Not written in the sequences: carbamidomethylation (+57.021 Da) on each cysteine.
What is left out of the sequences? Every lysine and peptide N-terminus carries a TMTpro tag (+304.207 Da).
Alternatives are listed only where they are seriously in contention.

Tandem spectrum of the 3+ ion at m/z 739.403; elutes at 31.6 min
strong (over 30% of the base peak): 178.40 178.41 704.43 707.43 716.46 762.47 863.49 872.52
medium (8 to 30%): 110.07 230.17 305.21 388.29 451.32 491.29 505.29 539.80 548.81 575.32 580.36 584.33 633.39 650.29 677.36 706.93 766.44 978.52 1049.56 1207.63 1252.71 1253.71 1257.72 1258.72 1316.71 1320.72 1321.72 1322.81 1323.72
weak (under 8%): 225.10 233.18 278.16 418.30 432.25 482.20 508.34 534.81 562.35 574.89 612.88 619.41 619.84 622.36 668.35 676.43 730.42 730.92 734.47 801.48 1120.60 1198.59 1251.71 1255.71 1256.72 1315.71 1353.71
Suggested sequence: LSGAAPAHSAADPWEK (confidence 0.99)
Modified residues: only the fixed ones; Elemental formula: C87[13C]14H156N22[15N]4O29; Calculated monoisotopic mass: 2215.1883 Da; Backbone bonds with an ion: 14 of 15; Protein: Protein PIMREG (PIMREG, Q9BSJ6); Observed mass: 2215.187 Da; Stretches of unproven order: S2-G3
Peaks accounted for: y1 (451.32), y2 (580.36), y3 (766.44), y4 (863.49), y4++ (432.25), y5 (978.52), y6 (1049.56), y7 (1120.60), y8 (1207.63), b1 (418.30), b3 (562.35), b4 (633.39), b5 (704.43), b6 (801.48), b7 (872.52), b8++ (505.29), b9++ (548.81), b10++ (584.33), b11++ (619.84), b12 (1353.71), b12++ (677.36), b9-H2O++ (539.80), b10-H2O++ (575.32), b12-H2O++ (668.35), a5 (676.43), internal HS (225.10), Imm-H (110.07), intact tag (305.21)

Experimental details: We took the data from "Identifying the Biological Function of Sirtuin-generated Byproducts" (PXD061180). Sampled organism(s): Homo sapiens. Sample conditions: strain: HCT116; material: cell lysate; extract: soluble fraction after 48-58 °C heat gradient; multiplexed treatments: water control, O-acetyl-ADP-ribose, ADP-ribose, nicotinamide, NAD, AMP (1 mM each). enzyme=trypsin. Which instrument and fragmentation? Orbitrap Fusion Lumos and HCD.